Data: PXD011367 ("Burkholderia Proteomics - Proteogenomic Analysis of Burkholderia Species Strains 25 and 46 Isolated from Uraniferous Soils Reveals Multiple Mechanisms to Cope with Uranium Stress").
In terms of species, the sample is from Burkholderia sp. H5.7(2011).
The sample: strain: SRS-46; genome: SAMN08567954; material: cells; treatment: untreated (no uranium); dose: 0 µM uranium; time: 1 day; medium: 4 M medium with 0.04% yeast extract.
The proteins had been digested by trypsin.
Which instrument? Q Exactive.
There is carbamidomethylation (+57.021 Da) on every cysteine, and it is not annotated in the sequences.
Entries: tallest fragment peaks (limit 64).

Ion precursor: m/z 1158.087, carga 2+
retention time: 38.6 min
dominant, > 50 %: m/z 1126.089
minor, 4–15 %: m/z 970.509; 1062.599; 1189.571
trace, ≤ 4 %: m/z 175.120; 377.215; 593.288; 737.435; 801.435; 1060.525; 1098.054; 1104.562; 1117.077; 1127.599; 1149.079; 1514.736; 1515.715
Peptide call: IM(ox)DVLGRPIDEAGPIESETTR
Estimated probability: 0.90
PTMs: oxidation on M2
Calculated monoisotopic mass: 2314.1475 Da
Share of listed intensity explained: 94%
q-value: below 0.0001
Protein: ATP synthase subunit beta (atpD, A0AAQ0JHG7)
Order not shown by the fragments: I1-D3, V4-R7, P8-D10, A12-E16, S17-E18
Explained peaks: [(1126.089, "prec-CH4SO++"), (970.509, "y18++"), (1189.571, "y11"), (1062.599, "b10-CH4SO"), (1514.736, "y14"), (1149.079, "prec-H2O++"), (593.288, "y5"), (1060.525, "y10"), (377.215, "y3"), (175.120, "y1"), (801.435, "b7"), (737.435, "b7-CH4SO")]